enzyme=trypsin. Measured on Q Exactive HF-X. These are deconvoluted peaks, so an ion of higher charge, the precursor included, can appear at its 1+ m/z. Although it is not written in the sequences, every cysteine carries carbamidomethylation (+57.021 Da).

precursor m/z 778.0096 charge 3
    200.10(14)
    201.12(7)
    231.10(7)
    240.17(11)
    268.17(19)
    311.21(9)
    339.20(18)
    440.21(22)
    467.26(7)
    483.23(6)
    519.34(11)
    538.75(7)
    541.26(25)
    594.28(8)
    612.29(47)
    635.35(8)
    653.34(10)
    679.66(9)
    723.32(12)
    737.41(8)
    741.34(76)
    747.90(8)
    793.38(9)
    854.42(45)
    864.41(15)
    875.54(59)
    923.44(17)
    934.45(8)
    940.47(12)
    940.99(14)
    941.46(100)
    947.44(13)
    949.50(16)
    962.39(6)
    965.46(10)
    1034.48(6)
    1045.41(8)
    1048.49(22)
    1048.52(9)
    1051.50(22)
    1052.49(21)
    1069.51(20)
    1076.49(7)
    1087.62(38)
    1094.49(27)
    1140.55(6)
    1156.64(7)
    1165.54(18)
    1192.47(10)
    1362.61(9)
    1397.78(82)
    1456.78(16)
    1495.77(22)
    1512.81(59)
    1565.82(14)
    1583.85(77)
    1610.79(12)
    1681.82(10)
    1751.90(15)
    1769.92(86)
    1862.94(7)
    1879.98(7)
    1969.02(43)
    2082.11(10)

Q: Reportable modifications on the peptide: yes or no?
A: Yes. On the peptide: phosphorylation on S3, a SILAC label on K6 and a SILAC label on K20.

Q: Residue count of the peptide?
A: 20 residues long.

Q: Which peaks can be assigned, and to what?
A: 440.21 -> y3, 541.26 -> y4, 612.29 -> y5, 741.34 -> y6, 854.42 -> y7, 941.46 -> y8, 1069.51 -> y9, 1140.55 -> y10, 962.39 -> b8, 1192.47 -> b10, 594.28 -> y5-H2O, 723.32 -> y6-H2O, 923.44 -> y8-H2O, 1051.50 -> y9-H2O, 1052.49 -> y9-NH3, 793.38 -> b7-H3PO4, 864.41 -> b8-H3PO4, 965.46 -> b9-H3PO4, 1045.41 -> b9-H2O, 483.23 -> b9-H3PO4++, 1094.49 -> b10-H3PO4, 1165.54 -> b11-H3PO4

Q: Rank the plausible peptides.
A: DAS[Phospho]FEK[Label:2H(4)]EATEAQSLEATCEK[Label:2H(4)], probability 99%

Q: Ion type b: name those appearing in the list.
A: b8 and b10.